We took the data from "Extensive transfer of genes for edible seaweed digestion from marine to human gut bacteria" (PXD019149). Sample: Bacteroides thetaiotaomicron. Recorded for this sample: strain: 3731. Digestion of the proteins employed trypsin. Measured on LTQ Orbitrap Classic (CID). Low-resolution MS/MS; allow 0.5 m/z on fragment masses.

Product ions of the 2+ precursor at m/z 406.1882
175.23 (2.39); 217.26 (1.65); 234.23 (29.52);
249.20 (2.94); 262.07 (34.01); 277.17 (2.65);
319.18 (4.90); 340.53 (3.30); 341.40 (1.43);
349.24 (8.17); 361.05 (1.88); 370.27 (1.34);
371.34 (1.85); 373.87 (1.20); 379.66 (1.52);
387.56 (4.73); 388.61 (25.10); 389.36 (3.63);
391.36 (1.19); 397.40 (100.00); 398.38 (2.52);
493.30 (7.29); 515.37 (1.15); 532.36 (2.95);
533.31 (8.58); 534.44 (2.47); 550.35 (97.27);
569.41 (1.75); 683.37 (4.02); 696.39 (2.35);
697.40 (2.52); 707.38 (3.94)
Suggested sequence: NFGSGSSR [99%]
Modifications: none; Chemical formula: C32H50N12O13; Intensity explained: 80%; Bonds covered: 5 of 7; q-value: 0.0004; Source protein: 3-isopropylmalate dehydratase small subunit (leuD, A0A0P0FCJ6); Taxon: Bacteroides thetaiotaomicron; Observed mass: 810.362 Da; Order not shown by the fragments: S4-G5
Peak assignments:
m/z 175.23: y1
m/z 234.23: a2
m/z 262.07: y2 or b2
m/z 319.18: b3
m/z 349.24: y3
m/z 397.40: precursor-H2O^2+
m/z 493.30: y5
m/z 533.31: y6-NH3 or b6-NH3
m/z 550.35: y6
m/z 697.40: y7